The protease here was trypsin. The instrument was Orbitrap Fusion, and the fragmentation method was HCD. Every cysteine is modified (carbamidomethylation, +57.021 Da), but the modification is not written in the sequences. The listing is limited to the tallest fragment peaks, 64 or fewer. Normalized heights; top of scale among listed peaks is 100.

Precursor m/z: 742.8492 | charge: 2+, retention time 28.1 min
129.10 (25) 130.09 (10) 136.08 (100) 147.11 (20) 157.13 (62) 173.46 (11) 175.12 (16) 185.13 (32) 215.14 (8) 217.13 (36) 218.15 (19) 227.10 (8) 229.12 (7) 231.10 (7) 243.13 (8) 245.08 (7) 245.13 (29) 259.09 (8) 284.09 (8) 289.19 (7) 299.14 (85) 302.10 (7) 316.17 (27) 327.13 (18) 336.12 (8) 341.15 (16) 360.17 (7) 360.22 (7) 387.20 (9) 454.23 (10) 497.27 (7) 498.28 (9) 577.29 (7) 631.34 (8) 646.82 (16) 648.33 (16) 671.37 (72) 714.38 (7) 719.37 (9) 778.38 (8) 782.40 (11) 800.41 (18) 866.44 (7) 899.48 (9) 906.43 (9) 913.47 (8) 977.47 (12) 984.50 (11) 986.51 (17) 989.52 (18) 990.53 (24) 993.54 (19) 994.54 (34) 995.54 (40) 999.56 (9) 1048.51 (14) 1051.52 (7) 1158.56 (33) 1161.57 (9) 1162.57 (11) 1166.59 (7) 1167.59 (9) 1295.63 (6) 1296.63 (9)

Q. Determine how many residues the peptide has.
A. Residues: 14.

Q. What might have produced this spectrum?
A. {"YYGDSVEPGGEIAK": "very high"}

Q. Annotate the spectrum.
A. y1-H2O = 129.10 | y1-NH3 = 130.09 | Imm-Y = 136.08 | y1 = 147.11 | y2 = 218.15 | a2 = 299.14 | b2 = 327.13 | int(YGD) = 336.12 | int(EPGG) = 341.15 | int(PGGEI) = 454.23 | y7 = 671.37 | y8-H2O = 782.40 | y8 = 800.41 | y9 = 899.48 | y10 = 986.51 | y12 = 1158.56

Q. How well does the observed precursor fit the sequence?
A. The calculated value is m/z 742.8488, and the resulting error is +0.5 ppm.

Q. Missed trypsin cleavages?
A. The peptide contains none.

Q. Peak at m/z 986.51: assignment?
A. m/z 986.51: y10, the last 10 residues (SVEPGGEIAK), charge 1+.